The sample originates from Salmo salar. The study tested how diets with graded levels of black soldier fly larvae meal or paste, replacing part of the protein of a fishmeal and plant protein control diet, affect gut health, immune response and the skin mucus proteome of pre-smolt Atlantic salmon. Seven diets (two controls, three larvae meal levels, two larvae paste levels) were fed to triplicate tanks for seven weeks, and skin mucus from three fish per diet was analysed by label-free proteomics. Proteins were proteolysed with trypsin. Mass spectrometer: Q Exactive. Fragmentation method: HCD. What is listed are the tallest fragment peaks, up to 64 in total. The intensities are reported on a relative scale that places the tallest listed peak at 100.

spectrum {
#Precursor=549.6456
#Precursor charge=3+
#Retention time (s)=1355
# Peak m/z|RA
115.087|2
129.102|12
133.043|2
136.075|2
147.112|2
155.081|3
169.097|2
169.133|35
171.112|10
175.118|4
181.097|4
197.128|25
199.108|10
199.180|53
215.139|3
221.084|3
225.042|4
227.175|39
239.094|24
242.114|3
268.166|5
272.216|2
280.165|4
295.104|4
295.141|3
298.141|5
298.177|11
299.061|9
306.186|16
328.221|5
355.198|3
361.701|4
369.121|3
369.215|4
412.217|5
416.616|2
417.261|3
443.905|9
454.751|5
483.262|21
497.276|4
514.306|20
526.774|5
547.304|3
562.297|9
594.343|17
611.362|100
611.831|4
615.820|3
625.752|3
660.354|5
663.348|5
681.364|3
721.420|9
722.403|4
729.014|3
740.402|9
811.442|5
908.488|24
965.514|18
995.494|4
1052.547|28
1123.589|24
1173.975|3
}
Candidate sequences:
1) LLTPVASGPAEPPRNK (confident, 99%)
Modified residues: none
Error: -0.1 ppm
Matched intensity: 85%
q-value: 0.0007
Protein's organism: Salmo salar
Order taken from the database: R14-N15
Assignments: 611.36 = y_5 | 199.18 = a_2 | 227.18 = b_2 | 169.13 = int PV-CO | 1052.55 = y_10 | 197.13 = int PV | 908.49 = y_8 | 1123.59 = y_11 | 483.26 = y_9++ | 514.31 = y_4 | 965.51 = y_9 | 594.34 = y_5-NH3 | 306.19 = y_5++ | 129.10 = y_1-H2O | 298.18 = int TPV | 199.11 = int TP | 171.11 = int VA | 740.40 = y_6 | 721.42 = b_8-H2O | 562.30 = y_11++ | 811.44 = y_7 | 298.14 = int PAE | 268.17 = int PVA | 412.22 = int PVASG | 454.75 = y_8++ | 660.35 = y_13++ | 526.77 = y_10++ | 328.22 = b_3 | 361.70 = y_6-H2O++ | 611.83 = y_12++ | 369.22 = int TPVA | 722.40 = y_6-H2O | 181.10 = int TP-H2O | 280.17 = int TPV-H2O | 497.28 = y_4-NH3 | 242.11 = int SGP | 417.26 = y_3 | 355.20 = int PVAS | 215.14 = int LT | 155.08 = int GP | 147.11 = y_1 | 169.10 = int PA